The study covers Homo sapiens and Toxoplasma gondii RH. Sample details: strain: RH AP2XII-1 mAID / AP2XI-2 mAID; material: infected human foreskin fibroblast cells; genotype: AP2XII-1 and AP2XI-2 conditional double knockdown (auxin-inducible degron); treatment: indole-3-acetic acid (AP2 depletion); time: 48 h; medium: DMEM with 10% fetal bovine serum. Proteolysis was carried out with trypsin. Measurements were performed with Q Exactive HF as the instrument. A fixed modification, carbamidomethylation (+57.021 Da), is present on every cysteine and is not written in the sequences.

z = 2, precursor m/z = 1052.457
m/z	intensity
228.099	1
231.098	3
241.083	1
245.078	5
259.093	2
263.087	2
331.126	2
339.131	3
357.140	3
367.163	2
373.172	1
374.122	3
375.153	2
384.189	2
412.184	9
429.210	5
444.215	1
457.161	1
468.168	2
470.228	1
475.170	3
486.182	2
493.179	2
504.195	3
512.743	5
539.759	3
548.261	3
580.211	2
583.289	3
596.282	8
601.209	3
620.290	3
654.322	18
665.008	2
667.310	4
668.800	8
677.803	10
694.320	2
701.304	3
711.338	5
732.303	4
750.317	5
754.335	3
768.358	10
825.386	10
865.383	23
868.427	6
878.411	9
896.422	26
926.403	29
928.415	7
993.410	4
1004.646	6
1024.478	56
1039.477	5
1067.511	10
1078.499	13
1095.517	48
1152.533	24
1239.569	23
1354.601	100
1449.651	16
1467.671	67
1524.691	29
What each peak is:
ion	m/z
int(TE)	231.10
int(EE-H2O)	241.08
y2-H2O	245.08
int(EE)	259.09
y2	263.09
int(AGSD)	331.13
int(GSDI)	373.17
y3-H2O	374.12
int(GSTE)	375.15
b4-NH3	412.18
b4	429.21
y4-H2O	475.17
y4	493.18
b12^2	512.74
b13^2	548.26
y5	580.21
b6	583.29
b15^2	620.29
b7	654.32
b16-H2O^2	668.80
b16^2	677.80
b8-NH3	694.32
b8	711.34
y7-H2O	732.30
y7	750.32
b18-NH3^2	754.34
b9	768.36
b10	825.39
a11	868.43
b11-H2O	878.41
b11	896.42
b12	1024.48
b13-NH3	1078.50
b13	1095.52
b14	1152.53
b15	1239.57
b16	1354.60
b17-H2O	1449.65
b17	1467.67
b18	1524.69
Best hit: KGENPGAGGGAQAGSDIGSTEED
Certainty: 0.99
Theoretical neutral mass: 2102.8988 Da
Share of listed intensity explained: 81%
Measured neutral mass: 2102.899 Da